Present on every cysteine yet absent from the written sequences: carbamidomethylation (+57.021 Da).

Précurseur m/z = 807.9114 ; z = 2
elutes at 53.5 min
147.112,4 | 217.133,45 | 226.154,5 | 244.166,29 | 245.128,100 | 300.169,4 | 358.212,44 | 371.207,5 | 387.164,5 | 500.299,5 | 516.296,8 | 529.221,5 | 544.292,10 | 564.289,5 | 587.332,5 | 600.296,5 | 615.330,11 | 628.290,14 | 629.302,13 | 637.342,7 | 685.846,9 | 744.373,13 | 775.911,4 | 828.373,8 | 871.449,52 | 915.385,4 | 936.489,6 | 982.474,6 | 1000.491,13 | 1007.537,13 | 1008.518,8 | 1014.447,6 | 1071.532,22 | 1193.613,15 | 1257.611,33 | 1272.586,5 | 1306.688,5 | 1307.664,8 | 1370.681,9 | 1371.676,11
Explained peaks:
mz,ion
147.112,y1
244.166,y2
637.342,y5
871.449,y7
1000.491,y8
1071.532,y9
1257.611,y10
629.302,y10^2+
1370.681,y11
685.846,y11^2+
245.128,b2
358.212,b3
544.292,b4
615.330,b5
744.373,b6
1272.586,b10
226.154,y2-H2O
936.489,y8-CH4SO
982.474,y8-H2O
1007.537,y9-CH4SO
1193.613,y10-CH4SO
1306.688,y11-CH4SO
1307.664,b11-CH4SO
217.133,a2
516.296,a4
587.332,a5
775.911,p-CH4SO^2+
300.169,internal IW
371.207,internal IWA
387.164,internal WAE
529.221,internal PHFM[Oxidation]
628.290,internal PHFM[Oxidation]V
1371.676,y11 13C
Matches:
  PFIWAEPHFM[Oxidation]VPK | 99%
PTMs: oxidation on M10
Formula: C80H111N17O17S
Precursor mass error: +1.1 ppm
Share of listed intensity explained: 93%
Order taken from the database: P1-F2, P7-H8, F9-M10

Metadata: The material is from Homo sapiens. The peptides result from digestion with trypsin. Precursors were fragmented using HCD.